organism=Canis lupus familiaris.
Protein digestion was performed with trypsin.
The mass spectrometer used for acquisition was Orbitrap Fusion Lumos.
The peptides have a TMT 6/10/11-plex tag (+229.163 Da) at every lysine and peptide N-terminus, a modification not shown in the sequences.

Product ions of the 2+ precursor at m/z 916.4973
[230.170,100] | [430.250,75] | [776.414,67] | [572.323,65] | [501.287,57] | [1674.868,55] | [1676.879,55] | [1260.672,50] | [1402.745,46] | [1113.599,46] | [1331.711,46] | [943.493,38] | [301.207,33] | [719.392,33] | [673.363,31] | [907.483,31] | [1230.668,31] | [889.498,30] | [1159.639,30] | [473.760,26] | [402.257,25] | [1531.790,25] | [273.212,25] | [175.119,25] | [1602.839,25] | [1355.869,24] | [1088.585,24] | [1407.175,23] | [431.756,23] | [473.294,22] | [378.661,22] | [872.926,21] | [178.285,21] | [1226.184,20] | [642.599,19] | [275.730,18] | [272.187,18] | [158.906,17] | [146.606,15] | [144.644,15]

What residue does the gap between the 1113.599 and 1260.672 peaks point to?
That is a gap of 147.073, so it matches phenylalanine (F) (residue mass 147.068).

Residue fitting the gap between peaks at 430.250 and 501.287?
gap=71.037; residue=alanine (A); residue mass=71.037

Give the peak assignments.
y1 +R (175.119) | y7 (673.363) | y11 (943.493) | y13 +GL (1113.599) | y14 +F (1260.672) | y15 +A (1331.711) | y16 +A (1402.745) | y17 +E (1531.790) | b1 +A (301.207) | b2 +E (430.250) | b3 +A (501.287) | b4 +A (572.323) | b5 +F (719.392) | b6 +G (776.414) | b7 +L (889.498) | b10 +GAA (1088.585) | b11 +A (1159.639) | b12 +A (1230.668) | a1 (273.212) | a2 (402.257) | a3 (473.294) | p-H2O 2+ (907.483) | intact tag (230.170)

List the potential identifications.
AEAAFGLGAAAAPTSAAR
P(correct): 99%
Runners-up: none